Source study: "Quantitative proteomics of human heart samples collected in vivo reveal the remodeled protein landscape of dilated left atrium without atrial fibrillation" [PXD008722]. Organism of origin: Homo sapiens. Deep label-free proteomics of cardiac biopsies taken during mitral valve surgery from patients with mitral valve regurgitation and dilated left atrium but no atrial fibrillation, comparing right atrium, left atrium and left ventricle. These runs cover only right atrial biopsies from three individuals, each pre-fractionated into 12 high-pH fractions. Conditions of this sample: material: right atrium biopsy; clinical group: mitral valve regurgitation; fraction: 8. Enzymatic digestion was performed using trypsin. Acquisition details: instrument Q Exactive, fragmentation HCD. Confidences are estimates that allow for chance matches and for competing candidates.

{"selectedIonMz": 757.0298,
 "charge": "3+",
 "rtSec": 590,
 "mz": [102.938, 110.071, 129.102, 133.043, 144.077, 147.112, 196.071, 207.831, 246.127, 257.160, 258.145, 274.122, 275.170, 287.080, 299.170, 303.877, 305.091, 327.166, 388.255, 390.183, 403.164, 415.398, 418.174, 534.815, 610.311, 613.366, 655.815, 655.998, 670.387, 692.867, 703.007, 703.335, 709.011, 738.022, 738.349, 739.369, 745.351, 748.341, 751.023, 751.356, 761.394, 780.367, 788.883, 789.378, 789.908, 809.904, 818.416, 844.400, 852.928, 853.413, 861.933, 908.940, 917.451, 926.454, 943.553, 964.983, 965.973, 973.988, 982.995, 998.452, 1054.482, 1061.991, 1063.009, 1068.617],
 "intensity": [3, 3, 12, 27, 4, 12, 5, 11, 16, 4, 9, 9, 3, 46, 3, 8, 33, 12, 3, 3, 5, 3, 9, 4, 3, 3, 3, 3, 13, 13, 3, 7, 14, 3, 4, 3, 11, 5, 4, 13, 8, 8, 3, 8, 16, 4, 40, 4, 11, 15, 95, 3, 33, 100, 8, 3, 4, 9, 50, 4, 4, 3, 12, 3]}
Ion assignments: 147.112 = y1, 275.170 = y2, 388.255 = y3, 613.366 = y5, 670.387 = y6, 1068.617 = y9, 534.815 = y9++, 692.867 = y12++, 761.394 = y13++, 789.908 = y14++, 818.416 = y15++, 861.933 = y16++, 926.454 = y17++, 982.995 = y18++, 1063.009 = y19++, 709.011 = y19+++, 738.022 = y20+++, 305.091 = b3, 418.174 = b4, 1061.991 = b20++, 129.102 = y1-H2O, 257.160 = y2-H2O, 258.145 = y2-NH3, 809.904 = y15-NH3++, 852.928 = y16-H2O++, 853.413 = y16-NH3++, 917.451 = y17-H2O++, 973.988 = y18-H2O++, 287.080 = b3-H2O, 751.023 = prec-H2O+++, 751.356 = prec-NH3+++, 246.127 = int. C[Carbamidomethyl]L-CO, 274.122 = int. C[Carbamidomethyl]L, 403.164 = int. C[Carbamidomethyl]LE, 110.071 = imm. H, 133.043 = imm. C(cam)
First choice: GSC[Carbamidomethyl]LESGGHSNDRNKGPQLQK
Match probability: 99%
Modified residues: carbamidomethylation on C3 | Theoretical neutral mass: 2268.0665 Da | Intensity explained: 82% | Cleavages seen: 15 of 20 | Neutral mass: 2268.068 Da | Order not shown by the fragments: S10-D12, R13-K15, P17-Q18